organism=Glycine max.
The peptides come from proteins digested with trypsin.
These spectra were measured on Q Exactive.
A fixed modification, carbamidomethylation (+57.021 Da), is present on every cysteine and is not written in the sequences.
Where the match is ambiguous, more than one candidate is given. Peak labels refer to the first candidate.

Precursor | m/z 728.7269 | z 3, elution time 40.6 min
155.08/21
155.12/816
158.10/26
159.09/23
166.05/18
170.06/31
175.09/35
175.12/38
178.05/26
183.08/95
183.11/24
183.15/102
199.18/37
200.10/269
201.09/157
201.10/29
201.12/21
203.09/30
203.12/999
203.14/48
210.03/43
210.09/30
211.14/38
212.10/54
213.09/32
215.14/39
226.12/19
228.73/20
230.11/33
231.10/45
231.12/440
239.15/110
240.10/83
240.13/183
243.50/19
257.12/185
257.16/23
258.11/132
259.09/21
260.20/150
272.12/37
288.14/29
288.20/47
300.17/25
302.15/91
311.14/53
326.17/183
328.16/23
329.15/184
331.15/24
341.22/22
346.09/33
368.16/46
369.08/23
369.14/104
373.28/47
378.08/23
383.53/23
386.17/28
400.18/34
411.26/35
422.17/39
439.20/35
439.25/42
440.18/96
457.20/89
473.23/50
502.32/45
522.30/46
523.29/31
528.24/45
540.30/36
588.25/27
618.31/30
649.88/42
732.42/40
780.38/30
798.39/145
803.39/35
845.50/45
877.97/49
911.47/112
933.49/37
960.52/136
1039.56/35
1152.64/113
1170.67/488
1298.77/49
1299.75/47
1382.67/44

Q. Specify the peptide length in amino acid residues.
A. Residue count: 20.

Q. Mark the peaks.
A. 260.20 y2; 373.28 y3; 502.32 y4; 732.42 y6; 845.50 y7; 960.52 y8; 1170.67 y10; 1298.77 y11; 649.88 y11^2+; 877.97 y16^2+; 231.12 b2; 302.15 b3; 1152.64 y10-H2O; 933.49 y17-NH3^2+; 203.12 a2; 240.10 GAE-H2O internal; 257.12 AQG internal; 258.11 GAE internal; 272.12 AEA internal; 311.14 EAQ-H2O internal; 326.17 PLD internal; 328.16 AQGA internal; 329.15 EAQ internal; 331.15 MAQ internal; 386.17 QGAE internal; 400.18 AEAQ internal; 439.25 PLDL internal; 473.23 LTEE internal

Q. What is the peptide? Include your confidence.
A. VMAQGAEAQKPLDLTEELLK, 0.99

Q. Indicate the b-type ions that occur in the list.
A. b2 and b3.

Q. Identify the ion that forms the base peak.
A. What appears at m/z 203.12 is a2, namely the first 2 residues (VM), charge 1+, minus CO.

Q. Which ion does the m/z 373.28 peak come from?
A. The annotation at m/z 373.28 is y3, which stands for the last 3 residues (LLK), charge 1+.

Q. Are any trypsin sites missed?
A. None present.